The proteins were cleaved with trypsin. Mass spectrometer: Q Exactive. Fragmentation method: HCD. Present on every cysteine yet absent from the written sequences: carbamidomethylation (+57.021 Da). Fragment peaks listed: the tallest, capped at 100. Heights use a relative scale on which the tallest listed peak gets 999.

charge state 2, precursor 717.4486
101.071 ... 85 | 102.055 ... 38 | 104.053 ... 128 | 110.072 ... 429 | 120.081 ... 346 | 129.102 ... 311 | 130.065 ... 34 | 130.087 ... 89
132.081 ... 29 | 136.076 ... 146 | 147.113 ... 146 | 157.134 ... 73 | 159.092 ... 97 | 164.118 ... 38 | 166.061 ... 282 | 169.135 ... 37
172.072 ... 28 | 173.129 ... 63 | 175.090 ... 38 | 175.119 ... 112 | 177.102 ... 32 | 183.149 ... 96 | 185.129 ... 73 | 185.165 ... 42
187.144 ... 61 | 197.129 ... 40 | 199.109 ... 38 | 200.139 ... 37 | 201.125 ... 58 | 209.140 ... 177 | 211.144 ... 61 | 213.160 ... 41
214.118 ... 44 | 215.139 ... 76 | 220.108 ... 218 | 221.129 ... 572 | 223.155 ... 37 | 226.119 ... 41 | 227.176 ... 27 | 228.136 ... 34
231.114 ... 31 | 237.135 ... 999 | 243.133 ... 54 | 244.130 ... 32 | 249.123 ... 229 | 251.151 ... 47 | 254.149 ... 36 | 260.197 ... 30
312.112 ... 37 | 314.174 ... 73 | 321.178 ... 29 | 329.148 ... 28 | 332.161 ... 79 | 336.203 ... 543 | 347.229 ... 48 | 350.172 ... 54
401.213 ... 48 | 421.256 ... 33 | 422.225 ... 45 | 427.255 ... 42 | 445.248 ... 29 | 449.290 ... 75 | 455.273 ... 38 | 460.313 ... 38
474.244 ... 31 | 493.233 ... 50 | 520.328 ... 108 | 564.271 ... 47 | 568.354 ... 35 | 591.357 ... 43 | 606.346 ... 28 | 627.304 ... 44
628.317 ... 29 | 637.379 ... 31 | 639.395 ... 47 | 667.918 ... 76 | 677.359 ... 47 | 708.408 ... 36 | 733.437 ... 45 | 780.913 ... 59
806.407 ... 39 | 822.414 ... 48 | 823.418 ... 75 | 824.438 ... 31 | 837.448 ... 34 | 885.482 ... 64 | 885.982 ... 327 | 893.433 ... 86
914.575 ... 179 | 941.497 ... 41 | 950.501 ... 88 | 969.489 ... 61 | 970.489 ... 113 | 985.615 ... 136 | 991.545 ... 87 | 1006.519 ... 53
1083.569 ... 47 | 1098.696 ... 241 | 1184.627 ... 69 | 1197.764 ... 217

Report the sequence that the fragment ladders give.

The precursor has m/z 717.4486 and charge 2+, which gives a neutral mass of 1432.883 Da.

y series, reading in from the C-terminus, initial value water plus a proton (19.018):
y1 147.113: +128.095 = K
y2 260.197: +113.084 = L/I
y3 347.229: +87.032 = S
y4 460.313: +113.084 = L/I
y5 591.357: +131.044 = M
y ion 914.575: +323.218 = a gap, not read here
y ion 985.615: +71.040 = A
y ion 1098.696: +113.081 = L/I
y ion 1197.764: +99.068 = V
Subtracting the last y ion from MH+: 236.13 = tentatively H + V, order unknown

For the b series, read from the N-terminus and start from a proton (1.007):
b2 237.135: +236.128 = tentatively H + V, order unknown
b3 336.203: +99.068 = V
b4 449.290: +113.087 = L/I
b5 520.328: +71.038 = A

Combined: [236.128 Da]VLA[323.218 Da]MLSLK. These steps give only the mass of each gap. L stands for leucine or isoleucine, which have the same mass.

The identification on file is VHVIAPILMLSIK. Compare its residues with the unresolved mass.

Gap 236.128 -> VH (236.127)
Gap 323.218 -> PIL (323.221)
Calculated mass 1432.884 Da; observed 1432.883 Da.

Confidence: 99%
Fragment assignments:
- b2, 237.14
- b3, 336.20
- imm H, 110.07
- y1-H2O, 129.10
- y10, 1098.70
- y11, 1197.76
- y8, 914.58
- a2, 209.14
- y1, 147.11
- y9, 985.62
- imm M, 104.05
- b5, 520.33
- y1-NH3, 130.09
- internal MLS, 332.16
- y12(2+), 667.92
- b4, 449.29
- y3, 347.23
- y5, 591.36
- y4, 460.31
- internal PILML, 568.35
- internal HVIA, 421.26
- y2, 260.20
- internal LMLS, 445.25
Further peaks fit a co-eluting peptide: TFTLFSEALTSSK (2+, m/z 716.37): b2 249.12, y3 321.18, b3 350.17, y4 422.23, y6 606.35, y9 969.49